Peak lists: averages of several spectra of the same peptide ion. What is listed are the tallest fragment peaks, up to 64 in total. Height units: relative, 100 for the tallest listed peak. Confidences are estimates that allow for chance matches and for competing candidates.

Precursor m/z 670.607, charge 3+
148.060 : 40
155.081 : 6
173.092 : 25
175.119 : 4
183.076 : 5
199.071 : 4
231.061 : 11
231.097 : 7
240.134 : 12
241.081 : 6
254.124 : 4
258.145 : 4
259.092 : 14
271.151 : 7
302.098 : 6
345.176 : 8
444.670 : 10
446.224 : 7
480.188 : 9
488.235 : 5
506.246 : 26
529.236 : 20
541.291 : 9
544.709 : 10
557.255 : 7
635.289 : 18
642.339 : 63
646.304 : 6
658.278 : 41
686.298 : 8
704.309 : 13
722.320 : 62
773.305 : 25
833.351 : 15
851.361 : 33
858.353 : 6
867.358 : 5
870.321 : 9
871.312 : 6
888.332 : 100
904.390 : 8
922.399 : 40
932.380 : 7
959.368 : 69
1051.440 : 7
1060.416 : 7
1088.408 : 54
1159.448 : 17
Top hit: NREEEN(+0.98)DAEAESEKTEE [confident]
PTMs: deamidation on N6; Molecular formula: C77H120N22O41; Monoisotopic mass: 2008.7981 Da; Matched intensity: 82%; Species: Escherichia coli; Residues whose order the peaks leave open: N1-R2, K14-T15
Identified fragments: 148.06 y1 | 231.06 int. N(+0.98)D | 231.10 int. TE | 240.13 int. EK-H2O | 254.12 b2-NH3 | 258.15 int. EK | 259.09 y2-H2O | 271.15 b2 | 302.10 int. N(+0.98)DA | 345.18 int. SEK | 444.67 b7²⁺ | 446.22 int. SEKT | 480.19 b8²⁺ | 488.24 y4-H2O | 506.25 y4 | 529.24 b4 | 544.71 b9²⁺ | 635.29 y5 | 658.28 b5 | 704.31 y6-H2O | 722.32 y6 | 773.31 b6 | 833.35 y7-H2O | 851.36 y7 | 858.35 b15-H2O²⁺ | 867.36 b15²⁺ | 871.31 b7-NH3 | 888.33 b7 | 904.39 y8-H2O | 922.40 y8 | 959.37 b8 | 1051.44 y9 | 1060.42 a9 | 1088.41 b9 | 1159.45 b10

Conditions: The sample is from Escherichia coli. Fragmentation type: HCD.